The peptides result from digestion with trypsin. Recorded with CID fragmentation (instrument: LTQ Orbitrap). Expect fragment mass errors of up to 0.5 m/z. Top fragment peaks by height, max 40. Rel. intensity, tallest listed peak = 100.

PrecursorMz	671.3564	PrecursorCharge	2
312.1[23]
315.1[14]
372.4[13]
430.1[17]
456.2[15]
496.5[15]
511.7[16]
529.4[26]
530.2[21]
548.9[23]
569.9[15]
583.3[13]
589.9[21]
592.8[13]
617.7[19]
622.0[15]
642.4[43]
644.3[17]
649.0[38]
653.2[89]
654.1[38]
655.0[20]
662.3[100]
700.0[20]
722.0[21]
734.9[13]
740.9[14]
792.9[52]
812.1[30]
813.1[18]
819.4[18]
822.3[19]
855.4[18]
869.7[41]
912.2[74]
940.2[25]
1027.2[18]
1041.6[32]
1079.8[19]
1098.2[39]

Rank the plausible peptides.
  NADTQAVLVDAPK, confident

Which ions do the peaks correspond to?
y3+: 315.1
y4+: 430.1
y6+: 642.4
parent-H2O++: 662.3
b7+: 700.0
y8+: 812.1
b9+: 912.2
y9+: 940.2
b10+: 1027.2
y10+: 1041.6
b11+: 1098.2

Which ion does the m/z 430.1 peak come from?
Peak m/z 430.1 -> y4+: the last 4 residues (DAPK), charge 1+.

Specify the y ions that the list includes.
y3, y4, y6, y8, y9 and y10.

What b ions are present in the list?
b7, b9, b10 and b11.